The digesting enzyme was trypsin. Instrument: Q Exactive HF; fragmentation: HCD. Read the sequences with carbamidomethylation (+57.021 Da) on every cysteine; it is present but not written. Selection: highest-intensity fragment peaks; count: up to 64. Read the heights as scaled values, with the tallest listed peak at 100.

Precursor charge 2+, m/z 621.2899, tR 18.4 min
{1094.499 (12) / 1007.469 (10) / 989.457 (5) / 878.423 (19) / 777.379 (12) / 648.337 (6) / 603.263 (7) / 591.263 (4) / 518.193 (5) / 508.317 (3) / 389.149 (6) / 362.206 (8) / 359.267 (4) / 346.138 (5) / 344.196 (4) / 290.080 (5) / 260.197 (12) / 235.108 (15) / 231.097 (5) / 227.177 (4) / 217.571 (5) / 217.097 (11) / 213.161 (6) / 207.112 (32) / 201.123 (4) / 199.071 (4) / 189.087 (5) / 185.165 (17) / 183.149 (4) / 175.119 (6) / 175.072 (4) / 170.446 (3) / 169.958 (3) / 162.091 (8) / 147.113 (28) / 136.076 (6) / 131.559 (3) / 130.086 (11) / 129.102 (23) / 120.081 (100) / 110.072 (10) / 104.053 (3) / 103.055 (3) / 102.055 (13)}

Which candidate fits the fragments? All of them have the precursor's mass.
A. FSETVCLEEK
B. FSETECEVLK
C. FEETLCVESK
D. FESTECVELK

B, FSETECEVLK.

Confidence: confident
Ion assignments:
  102.055 imm E
  120.081 imm F
  129.102 y1-H2O
  130.086 y1-NH3
  147.113 y1
  185.165 internal-VL-CO
  207.112 a2
  213.161 internal-VL
  217.097 b2-H2O
  231.097 internal-ET
  235.108 b2
  260.197 y2
  290.080 internal-EC
  346.138 b3-H2O
  359.267 y3
  389.149 internal-CEV
  518.193 internal-ECEV
  648.337 y5
  777.379 y6
  878.423 y7
  989.457 y8-H2O
  1007.469 y8
  1094.499 y9